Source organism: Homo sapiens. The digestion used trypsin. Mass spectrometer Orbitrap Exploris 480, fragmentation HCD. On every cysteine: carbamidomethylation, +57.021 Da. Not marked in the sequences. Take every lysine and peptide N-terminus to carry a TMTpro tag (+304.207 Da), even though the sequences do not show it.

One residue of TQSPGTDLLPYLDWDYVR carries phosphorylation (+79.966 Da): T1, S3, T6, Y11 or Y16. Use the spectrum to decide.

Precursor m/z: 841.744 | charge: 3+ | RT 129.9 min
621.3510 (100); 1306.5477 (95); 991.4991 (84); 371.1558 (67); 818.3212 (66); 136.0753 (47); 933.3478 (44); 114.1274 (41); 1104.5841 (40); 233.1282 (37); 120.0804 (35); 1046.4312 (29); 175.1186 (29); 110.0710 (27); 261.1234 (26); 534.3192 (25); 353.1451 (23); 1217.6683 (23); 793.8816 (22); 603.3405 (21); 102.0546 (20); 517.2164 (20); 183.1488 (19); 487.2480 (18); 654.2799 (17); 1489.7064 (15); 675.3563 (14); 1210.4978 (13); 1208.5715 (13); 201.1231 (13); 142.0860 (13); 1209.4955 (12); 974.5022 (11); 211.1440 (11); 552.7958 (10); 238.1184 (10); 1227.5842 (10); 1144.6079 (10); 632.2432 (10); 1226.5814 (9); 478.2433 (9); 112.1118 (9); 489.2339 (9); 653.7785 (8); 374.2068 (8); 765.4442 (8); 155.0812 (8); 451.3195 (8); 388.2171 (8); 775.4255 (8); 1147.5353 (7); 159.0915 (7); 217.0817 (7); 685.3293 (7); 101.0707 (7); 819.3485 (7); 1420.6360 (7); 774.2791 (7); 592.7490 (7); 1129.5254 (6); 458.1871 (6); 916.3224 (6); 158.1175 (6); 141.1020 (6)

The ions y5 at 818.3212, y6 at 933.3478 and y7 at 1046.4312 fit Y16 and not Y11. y5 at 818.3212, b7 at 991.4991 and y9 at 1306.5477 can be explained by Y16 but not by T6. b3 at 621.3510, b7 at 991.4991 and y9 at 1306.5477 can be matched with the modification on Y16, but not with it on S3. So it is Y16: TQSPGTDLLPYLDWDY[+79.9663]VR.

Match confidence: confident, 99%
Peaks accounted for:
| m/z | ion |
|---|---|
| 621.3510 | b3 |
| 1306.5477 | y9 |
| 991.4991 | b7 |
| 371.1558 | int PGTD |
| 818.3212 | y5 |
| 136.0753 | Imm-Y |
| 933.3478 | y6 |
| 1104.5841 | b8 |
| 233.1282 | int PY-CO |
| 1046.4312 | y7 |
| 175.1186 | y1 |
| 261.1234 | int PY |
| 534.3192 | b2 |
| 1217.6683 | b9 |
| 603.3405 | b3-H2O |
| 517.2164 | y3 |
| 183.1488 | int LP-CO |
| 1210.4978 | y8 isotope |
| 1209.4955 | y8 |
| 211.1440 | int LP |
| 632.2432 | y4 |
| 489.2339 | int PYLD |
| 653.7785 | y9++ |
| 374.2068 | int LPY |
| 155.0812 | int PG |
| 775.4255 | b5 |
| 159.0915 | Imm-W |
| 217.0817 | int TD |
| 101.0707 | Imm-Q |
| 916.3224 | y6-NH3 |